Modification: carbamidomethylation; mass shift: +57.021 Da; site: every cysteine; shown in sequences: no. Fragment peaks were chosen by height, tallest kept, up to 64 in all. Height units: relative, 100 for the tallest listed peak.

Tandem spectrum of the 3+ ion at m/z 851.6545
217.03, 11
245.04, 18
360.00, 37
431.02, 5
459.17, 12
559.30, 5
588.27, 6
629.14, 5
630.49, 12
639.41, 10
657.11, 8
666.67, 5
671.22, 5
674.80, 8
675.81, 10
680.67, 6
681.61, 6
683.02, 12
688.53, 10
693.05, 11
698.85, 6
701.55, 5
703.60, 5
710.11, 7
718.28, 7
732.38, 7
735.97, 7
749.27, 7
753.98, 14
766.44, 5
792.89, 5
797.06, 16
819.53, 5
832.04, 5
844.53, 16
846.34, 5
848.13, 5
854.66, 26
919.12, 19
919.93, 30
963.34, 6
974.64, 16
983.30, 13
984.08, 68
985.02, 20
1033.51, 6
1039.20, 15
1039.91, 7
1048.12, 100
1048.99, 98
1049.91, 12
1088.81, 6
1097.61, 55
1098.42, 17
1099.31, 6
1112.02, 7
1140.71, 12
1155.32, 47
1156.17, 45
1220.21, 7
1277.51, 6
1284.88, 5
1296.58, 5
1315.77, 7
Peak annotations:
| m/z | ion |
|---|---|
| 848.13 | y7 |
| 963.34 | y8 +D |
| 1277.51 | y11 +EGK |
| 639.41 | y11^2 |
| 674.80 | y12^2 +A |
| 797.06 | y14^2 +ED |
| 854.66 | y15^2 +D |
| 919.12 | y16^2 +E |
| 983.30 | y17^2 +E |
| 1048.12 | y18^2 +E |
| 1097.61 | y19^2 +V |
| 1155.32 | y20^2 +D |
| 245.04 | b2 +DE |
| 360.00 | b3 +D |
| 459.17 | b4 +V |
| 588.27 | b5 +E |
| 846.34 | b7 +EE |
| 844.53 | b15-H2O^2 |
| 217.03 | a2 |
| 974.64 | y17-H2O^2 or y17-NH3^2 |
| 1039.20 | b18^2 or y18-H2O^2 |
Suggested sequence: DEDVEEEDEDAEGKDEENGEDR
Probability: 0.99
Mods: none
Elemental formula: C97H145N27O54
Calculated monoisotopic mass: 2551.9430 Da
Share of listed intensity explained: 45%
Bonds covered: 11 of 21
Order not shown by the fragments: D1-E2, E9-D10, E12-K14, E16-R22

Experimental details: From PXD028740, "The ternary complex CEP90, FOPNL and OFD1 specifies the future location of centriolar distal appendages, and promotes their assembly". Sample origin: Homo sapiens. Proteins were digested with trypsin. MS instrument: Orbitrap Fusion | fragmentation: CID. Fragment m/z values are accurate only to about 0.5.